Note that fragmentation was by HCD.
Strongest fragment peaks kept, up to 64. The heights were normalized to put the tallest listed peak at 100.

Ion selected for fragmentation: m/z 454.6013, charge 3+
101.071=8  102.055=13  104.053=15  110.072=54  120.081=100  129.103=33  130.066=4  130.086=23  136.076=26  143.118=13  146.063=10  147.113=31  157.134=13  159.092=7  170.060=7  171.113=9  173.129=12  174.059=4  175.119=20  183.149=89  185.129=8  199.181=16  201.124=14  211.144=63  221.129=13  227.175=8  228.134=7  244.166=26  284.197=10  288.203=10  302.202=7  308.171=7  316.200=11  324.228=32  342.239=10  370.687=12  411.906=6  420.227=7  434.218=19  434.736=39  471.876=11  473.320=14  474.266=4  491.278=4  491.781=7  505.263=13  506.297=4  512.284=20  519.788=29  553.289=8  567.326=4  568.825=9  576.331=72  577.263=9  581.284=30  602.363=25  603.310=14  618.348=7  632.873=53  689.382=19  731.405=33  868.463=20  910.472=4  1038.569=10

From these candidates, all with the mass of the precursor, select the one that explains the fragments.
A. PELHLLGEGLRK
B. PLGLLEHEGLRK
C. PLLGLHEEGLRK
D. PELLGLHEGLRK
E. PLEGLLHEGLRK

Option C, PLLGLHEEGLRK. Matched b and y ions by option: 4 for A, 9 for B, 14 for C, 4 for D and 6 for E.

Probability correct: 0.99
Marked peaks: 147.113 = y(1) | 473.320 = y(4) | 602.363 = y(5) | 731.405 = y(6) | 868.463 = y(7) | 434.736 = y(7)²⁺ | 491.278 = y(8)²⁺ | 1038.569 = y(9) | 519.788 = y(9)²⁺ | 576.331 = y(10)²⁺ | 632.873 = y(11)²⁺ | 211.144 = b(2) | 324.228 = b(3) | 316.200 = b(6)²⁺ | 129.103 = y(1)-H2O | 130.086 = y(1)-NH3 | 567.326 = y(10)-H2O²⁺ | 183.149 = a(2) | 143.118 = int(LG-CO) | 171.113 = int(LG) | 199.181 = int(LL-CO) | 227.175 = int(LL) | 284.197 = int(LLG) | 308.171 = int(GLH) | 102.055 = Imm-E | 110.072 = Imm-H